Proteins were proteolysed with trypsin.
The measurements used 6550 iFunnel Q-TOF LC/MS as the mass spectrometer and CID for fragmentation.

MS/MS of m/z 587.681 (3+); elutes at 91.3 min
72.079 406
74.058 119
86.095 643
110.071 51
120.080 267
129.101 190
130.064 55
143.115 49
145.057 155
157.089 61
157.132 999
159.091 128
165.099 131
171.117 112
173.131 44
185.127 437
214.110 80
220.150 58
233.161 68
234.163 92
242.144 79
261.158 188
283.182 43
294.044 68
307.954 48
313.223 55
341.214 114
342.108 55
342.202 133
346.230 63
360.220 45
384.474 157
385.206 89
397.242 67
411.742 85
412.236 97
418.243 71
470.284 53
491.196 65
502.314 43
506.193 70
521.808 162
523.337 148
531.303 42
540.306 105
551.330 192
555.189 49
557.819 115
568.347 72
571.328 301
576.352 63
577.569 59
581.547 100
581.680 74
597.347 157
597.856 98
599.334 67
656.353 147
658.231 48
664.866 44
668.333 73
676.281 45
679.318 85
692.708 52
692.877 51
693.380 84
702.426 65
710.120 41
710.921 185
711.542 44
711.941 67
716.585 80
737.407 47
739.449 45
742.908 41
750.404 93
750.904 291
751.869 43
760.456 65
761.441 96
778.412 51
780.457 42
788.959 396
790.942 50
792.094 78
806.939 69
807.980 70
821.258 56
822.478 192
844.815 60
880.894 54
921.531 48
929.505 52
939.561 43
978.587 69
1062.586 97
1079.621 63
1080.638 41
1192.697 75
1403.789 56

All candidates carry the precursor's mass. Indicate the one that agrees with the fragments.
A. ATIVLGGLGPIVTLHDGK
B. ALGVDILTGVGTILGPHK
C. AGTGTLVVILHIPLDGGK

(B)
Totals of matched b and y ions: 1 for A, 14 for B and 2 for C.

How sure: secure
Peak labels:
y5+ 551.33
y8+ 822.48
y8++ 411.74
y10+ 978.59
y11+ 1079.62
y11++ 540.31
y12+ 1192.70
y14++ 710.92
y15++ 760.46
y16++ 788.96
b2+ 185.13
b4+ 341.21
b10+ 939.56
b17++ 807.98
y1-H2O+ 129.10
y11-NH3+ 1062.59
y11-H2O++ 531.30
y14-NH3+ 1403.79
y16-NH3++ 780.46
b10-H2O+ 921.53
a2+ 157.13
a4+ 313.22
prec-H2O+++ 581.68
internal DIL 342.20
internal LGVD 385.21
imm(V) 72.08
imm(L/I) 86.10
imm(H) 110.07